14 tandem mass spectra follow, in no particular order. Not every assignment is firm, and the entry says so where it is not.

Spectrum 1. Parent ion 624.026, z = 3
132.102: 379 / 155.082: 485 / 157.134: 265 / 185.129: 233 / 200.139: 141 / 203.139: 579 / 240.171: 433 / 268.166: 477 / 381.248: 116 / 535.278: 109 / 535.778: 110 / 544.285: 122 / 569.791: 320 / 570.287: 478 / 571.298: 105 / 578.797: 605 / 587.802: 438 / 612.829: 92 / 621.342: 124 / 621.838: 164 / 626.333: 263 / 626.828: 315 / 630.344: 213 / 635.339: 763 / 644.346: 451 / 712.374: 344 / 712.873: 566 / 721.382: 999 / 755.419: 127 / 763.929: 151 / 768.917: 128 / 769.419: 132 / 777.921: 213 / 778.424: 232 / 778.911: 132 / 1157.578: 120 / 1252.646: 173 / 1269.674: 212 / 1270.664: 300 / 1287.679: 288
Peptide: QVASHVGLHSASIPGILAL (very likely)
Elemental formula: C84H140N24O24; Specificity: one end was not made by the enzyme
Interpreted peaks: b15++ = 721.382, b13-H2O++ = 635.339, b12-H2O++ = 578.797, y2 = 203.139, b15-NH3++ = 712.873, int(PG) = 155.082, int(IPG) = 268.166, b13++ = 644.346, b12++ = 587.802, y1 = 132.102, b15-H2O++ = 712.374, b13-NH3 = 1270.664, b13 = 1287.679, y2-H2O = 185.129, b16++ iso1 = 778.424, b16++ = 777.921, b13-H2O = 1269.674, a2 = 200.139, b16-H2O++ iso1 = 769.419, b16-H2O++ = 768.917, b11++ = 544.285, b12-NH3 = 1157.578, int(IPGI) = 381.248, b11-NH3++ = 535.778, b11-H2O++ = 535.278

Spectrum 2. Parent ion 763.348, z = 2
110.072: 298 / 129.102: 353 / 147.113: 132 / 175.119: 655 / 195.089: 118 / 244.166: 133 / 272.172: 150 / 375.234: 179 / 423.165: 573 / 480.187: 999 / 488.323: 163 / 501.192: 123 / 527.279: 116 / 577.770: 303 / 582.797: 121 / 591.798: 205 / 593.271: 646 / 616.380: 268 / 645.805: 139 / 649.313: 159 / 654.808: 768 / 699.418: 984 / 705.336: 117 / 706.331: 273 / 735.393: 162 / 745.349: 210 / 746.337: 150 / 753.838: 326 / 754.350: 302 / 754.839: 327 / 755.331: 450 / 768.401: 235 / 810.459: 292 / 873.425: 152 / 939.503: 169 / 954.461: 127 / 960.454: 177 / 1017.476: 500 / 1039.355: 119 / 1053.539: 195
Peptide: not identified

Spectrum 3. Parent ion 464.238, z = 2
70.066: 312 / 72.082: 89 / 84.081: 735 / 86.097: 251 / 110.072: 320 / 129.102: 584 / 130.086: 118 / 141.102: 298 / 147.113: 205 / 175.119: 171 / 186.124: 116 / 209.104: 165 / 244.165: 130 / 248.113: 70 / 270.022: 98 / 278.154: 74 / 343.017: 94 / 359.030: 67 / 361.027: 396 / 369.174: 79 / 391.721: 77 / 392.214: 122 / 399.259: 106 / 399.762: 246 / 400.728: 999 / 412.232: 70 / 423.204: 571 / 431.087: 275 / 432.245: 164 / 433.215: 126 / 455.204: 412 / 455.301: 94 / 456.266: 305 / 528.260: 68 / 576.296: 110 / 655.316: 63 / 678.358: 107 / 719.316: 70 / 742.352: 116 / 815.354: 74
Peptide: K[+57.0215]DVHM[+15.9949]PK (long shot); alternatively [+57.0215]-KDVHM[+15.9949]PK (long shot)
Interpreted peaks under the best match: imm. K-NH3 = 84.081, y1-H2O = 129.102, imm. H = 110.072, imm. P = 70.066, y1 = 147.113, y2 = 244.165, y1-NH3 = 130.086, y6 = 742.352, y6-CH4SO = 678.358, imm. V = 72.082, y4 = 528.260

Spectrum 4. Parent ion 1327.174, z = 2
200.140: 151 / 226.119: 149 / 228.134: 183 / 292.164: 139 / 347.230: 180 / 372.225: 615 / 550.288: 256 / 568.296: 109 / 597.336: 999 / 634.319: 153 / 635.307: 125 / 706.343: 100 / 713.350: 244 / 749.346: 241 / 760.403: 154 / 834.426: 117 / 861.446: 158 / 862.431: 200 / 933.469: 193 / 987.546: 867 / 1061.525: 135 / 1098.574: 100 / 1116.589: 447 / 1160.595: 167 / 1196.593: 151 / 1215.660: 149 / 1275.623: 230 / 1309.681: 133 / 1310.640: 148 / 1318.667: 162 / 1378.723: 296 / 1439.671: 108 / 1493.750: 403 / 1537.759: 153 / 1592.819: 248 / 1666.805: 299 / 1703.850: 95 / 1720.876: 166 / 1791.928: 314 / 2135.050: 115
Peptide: [+57.0215]-GIYKDDIAQVDYVEPSQNTISLK (likely)
Interpreted peaks: y9 = 987.546, y10 = 1116.589, y13 = 1493.750, y16 = 1791.928, b14 = 1666.805, y12 = 1378.723, y14 = 1592.819, b6 = 749.346, b11 = 1275.623, b7 = 862.431, b8 = 933.469, b2 = 228.134, y3 = 347.230, b10 = 1160.595, y15 = 1720.876, precursor-NH3++ = 1318.667, b5 = 634.319, b13 = 1537.759, a2 = 200.140, y11 = 1215.660, int(YK) = 292.164, b9 = 1061.525, y19 = 2135.050, y10-H2O = 1098.574, y15-NH3 = 1703.850

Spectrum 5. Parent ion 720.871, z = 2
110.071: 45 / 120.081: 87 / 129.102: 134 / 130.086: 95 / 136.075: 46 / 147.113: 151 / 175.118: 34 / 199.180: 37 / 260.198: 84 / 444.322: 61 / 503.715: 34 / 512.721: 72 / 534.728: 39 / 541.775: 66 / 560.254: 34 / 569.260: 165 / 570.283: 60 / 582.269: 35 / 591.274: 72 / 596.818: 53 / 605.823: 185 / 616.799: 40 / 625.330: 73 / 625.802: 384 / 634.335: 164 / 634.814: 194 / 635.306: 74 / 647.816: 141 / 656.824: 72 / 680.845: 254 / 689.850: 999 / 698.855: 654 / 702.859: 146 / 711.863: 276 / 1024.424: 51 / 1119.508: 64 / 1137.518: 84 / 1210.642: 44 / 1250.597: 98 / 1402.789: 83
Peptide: ETPFELIEALLK with a calcium ion in place of two protons (+37.947 Da) (unlocalised) (toss-up)
Interpreted peaks: precursor-H2O++ = 711.863, y10++ = 605.823, y1 = 147.113, y1-H2O = 129.102, y1-NH3 = 130.086, imm. F = 120.081, y2 = 260.198, y4 = 444.322, y10-H2O++ = 596.818, y10 = 1210.642

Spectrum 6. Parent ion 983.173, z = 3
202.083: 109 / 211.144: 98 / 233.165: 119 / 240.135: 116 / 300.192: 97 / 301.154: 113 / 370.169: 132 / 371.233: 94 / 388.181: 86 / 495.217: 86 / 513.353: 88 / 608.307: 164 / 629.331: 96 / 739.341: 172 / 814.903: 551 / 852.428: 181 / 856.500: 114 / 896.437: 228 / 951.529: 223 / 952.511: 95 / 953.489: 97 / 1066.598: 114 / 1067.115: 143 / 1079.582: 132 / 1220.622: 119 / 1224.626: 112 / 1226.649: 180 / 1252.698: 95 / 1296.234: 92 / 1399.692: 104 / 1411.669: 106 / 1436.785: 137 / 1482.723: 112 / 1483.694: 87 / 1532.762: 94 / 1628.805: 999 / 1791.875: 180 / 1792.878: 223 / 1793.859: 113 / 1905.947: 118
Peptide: unidentified

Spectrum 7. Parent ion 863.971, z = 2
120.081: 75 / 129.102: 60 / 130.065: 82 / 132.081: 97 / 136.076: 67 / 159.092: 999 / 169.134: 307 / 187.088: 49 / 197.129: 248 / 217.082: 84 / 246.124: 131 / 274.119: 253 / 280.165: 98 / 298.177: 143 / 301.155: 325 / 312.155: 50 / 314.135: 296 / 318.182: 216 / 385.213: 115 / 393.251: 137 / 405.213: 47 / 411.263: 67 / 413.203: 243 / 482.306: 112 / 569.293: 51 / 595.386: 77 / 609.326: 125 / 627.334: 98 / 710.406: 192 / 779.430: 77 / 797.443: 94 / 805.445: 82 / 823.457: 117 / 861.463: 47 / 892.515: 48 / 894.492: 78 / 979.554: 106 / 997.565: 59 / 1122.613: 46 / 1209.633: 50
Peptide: TDPVPVTIALDSLSWL (near certain)
Elemental formula: C80H127N17O25; Specificity: one end was not made by the enzyme
Interpreted peaks: imm. W = 159.092, int(PV-CO) = 169.134, b3 = 314.135, int(SW) = 274.119, int(PV) = 197.129, b4 = 413.203, y2 = 318.182, int(PVT) = 298.177, int(PVPV) = 393.251, int(SW-CO) = 246.124, b6 = 609.326, b8 = 823.457, int(PVT-H2O) = 280.165, b2 = 217.082, b8-H2O = 805.445, b9 = 894.492, int(PVTIAL) = 595.386, int(PVTI) = 411.263, int(DPV) = 312.155, b12 = 1209.633, y3 = 405.213, b11 = 1122.613

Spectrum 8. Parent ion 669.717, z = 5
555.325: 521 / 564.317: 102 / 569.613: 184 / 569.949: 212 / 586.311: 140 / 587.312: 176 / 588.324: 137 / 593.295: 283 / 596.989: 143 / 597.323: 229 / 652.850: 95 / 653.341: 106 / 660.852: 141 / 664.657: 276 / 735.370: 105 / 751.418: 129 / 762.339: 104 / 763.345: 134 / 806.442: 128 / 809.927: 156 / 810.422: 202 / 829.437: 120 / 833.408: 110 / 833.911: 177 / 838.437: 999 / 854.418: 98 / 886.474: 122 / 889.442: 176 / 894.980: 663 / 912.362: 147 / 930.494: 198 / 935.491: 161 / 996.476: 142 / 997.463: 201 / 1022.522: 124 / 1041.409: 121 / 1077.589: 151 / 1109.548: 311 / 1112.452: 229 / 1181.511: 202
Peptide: no reliable match

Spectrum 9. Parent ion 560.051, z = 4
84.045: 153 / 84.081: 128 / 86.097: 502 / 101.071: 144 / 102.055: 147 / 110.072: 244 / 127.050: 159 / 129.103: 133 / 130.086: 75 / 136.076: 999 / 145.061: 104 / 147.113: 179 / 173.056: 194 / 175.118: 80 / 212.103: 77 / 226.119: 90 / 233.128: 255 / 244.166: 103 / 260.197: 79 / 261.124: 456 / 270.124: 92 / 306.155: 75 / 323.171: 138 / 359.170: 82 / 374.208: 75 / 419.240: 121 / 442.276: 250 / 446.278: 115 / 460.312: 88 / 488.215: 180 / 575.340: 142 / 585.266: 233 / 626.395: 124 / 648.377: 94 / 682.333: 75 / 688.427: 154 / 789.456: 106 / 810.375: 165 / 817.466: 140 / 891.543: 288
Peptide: PNFEPPQYPYIPAHITKPK (near certain)
Elemental formula: C108H157N25O27
Interpreted peaks: imm. Y = 136.076, imm. L/I = 86.097, int(YP) = 261.124, y8 = 891.543, int(YP-CO) = 233.128, imm. H = 110.072, b5 = 585.266, b4 = 488.215, y1 = 147.113, b7 = 810.375, imm. E-H2O = 84.045, imm. E = 102.055, imm. Q = 101.071, y10-H2O++ = 575.340, int(PPQ) = 323.171, y1-H2O = 129.103, imm. K-NH3 = 84.081, int(IPAH) = 419.240, y8++ = 446.278, y2 = 244.166, int(PQ) = 226.119, b3 = 359.170, b2 = 212.103, y1-NH3 = 130.086, int(PYI) = 374.208, int(PAH) = 306.155

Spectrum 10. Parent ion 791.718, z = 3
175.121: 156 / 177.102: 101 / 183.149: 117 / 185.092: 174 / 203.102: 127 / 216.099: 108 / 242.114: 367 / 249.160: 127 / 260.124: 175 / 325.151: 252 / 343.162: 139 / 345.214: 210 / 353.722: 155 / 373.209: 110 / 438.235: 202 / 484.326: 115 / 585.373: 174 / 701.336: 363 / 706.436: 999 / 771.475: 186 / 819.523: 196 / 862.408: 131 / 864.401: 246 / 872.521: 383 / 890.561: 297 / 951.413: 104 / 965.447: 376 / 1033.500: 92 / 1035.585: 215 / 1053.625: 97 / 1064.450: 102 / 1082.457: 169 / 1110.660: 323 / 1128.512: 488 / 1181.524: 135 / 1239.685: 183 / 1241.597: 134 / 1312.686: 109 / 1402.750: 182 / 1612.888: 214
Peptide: NTEEAANTMVNYYTSVTPVLR (very likely)
Elemental formula: C102H161N27O36S; Specificity: one end was not made by the enzyme
Interpreted peaks: y8 = 872.521, y9 = 1035.585, y7 = 771.475, y5 = 585.373, y1 = 175.121, y4 = 484.326, y11 = 1312.686, b2 = 216.099

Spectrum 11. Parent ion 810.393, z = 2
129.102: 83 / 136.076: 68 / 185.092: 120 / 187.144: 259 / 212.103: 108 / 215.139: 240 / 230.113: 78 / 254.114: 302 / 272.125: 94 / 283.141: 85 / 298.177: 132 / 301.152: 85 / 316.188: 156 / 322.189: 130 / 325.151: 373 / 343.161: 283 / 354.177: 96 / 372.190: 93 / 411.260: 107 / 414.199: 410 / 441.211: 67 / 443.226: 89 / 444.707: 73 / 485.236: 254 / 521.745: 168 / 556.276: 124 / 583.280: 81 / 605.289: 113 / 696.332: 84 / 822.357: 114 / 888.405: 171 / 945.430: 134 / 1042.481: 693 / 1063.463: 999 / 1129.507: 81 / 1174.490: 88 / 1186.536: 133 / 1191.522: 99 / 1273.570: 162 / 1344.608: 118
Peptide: unknown

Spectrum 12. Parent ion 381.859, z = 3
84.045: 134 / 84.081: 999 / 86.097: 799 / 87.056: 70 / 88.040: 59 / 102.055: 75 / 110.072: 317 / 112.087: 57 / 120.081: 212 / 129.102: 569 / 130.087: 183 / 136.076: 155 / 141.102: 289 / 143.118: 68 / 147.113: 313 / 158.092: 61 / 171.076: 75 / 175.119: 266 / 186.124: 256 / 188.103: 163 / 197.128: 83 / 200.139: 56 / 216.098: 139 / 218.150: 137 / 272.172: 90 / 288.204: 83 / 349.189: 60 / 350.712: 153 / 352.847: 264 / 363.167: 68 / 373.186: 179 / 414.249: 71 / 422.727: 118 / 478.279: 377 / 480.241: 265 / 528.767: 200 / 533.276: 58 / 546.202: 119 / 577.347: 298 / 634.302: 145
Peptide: SPDRPEC[+71.0371]IR (likely)
Interpreted peaks: imm. L/I = 86.097, y1 = 175.119, y7++ = 480.241, y8+++ = 352.847, y8++ = 528.767, imm. E-H2O = 84.045, y6++ = 422.727, y2 = 288.204, imm. E = 102.055, y1-NH3 = 158.092, imm. D = 88.040, imm. R-NH3 = 112.087

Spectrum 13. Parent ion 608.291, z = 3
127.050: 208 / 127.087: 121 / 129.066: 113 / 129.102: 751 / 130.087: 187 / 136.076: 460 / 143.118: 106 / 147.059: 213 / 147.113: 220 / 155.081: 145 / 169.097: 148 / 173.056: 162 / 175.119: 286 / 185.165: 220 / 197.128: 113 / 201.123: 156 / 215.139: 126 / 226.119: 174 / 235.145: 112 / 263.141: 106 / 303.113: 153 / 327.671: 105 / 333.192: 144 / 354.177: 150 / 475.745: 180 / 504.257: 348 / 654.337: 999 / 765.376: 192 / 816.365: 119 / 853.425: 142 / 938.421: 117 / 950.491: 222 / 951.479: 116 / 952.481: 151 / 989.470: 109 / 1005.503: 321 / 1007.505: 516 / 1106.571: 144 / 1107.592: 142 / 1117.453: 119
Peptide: GDE[+14.0157]C[+57.0215]QLVGPAQPSHWK (likely)
Interpreted peaks: y5 = 654.337, y1-H2O = 129.102, y9 = 1007.505, y9++ = 504.257, y8 = 950.491, y1 = 147.113, y6-NH3 = 765.376, y1-NH3 = 130.087, y8++ = 475.745, int(QP) = 226.119, b2 = 173.056, int(GPAQ) = 354.177, int(PA) = 169.097, int(GP) = 155.081, y2 = 333.192, y10 = 1106.571, y7 = 853.425, int(GP-CO) = 127.087, b7 = 816.365, y5++ = 327.671

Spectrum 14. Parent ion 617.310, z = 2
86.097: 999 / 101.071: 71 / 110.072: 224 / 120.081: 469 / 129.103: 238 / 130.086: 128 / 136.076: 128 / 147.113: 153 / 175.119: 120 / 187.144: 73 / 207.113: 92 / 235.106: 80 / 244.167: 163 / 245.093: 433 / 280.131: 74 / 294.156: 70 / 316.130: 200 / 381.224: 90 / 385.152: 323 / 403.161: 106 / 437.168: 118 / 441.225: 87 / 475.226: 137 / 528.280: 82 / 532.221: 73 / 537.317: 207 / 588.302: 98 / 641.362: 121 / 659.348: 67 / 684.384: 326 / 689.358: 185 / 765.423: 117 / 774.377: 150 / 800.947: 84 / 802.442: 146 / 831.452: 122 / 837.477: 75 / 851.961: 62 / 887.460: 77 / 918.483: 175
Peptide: FD[-18.0106]ASFFGVHPK (very likely)
Elemental formula: C61H80N14O14
Interpreted peaks: imm. F = 120.081, b2 = 245.093, y6 = 684.384, b4-H2O = 385.152, y1-H2O = 129.103, imm. H = 110.072, y5 = 537.317, b3 = 316.130, y8 = 918.483, y2 = 244.167, y1 = 147.113, y1-NH3 = 130.086, y7 = 831.452, b4 = 403.161, int(SF-CO) = 207.113, y3 = 381.224, int(FGVH) = 441.225, int(SF) = 235.106, b5-H2O = 532.221, int(GVH) = 294.156

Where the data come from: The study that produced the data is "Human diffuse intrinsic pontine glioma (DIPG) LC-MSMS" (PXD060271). The sample derives from Homo sapiens. Sample conditions: material: cells; extract: anti-Flag immunoprecipitation. Peptides were generated by digestion with trypsin. Instrument: Q Exactive HF; fragmentation: HCD.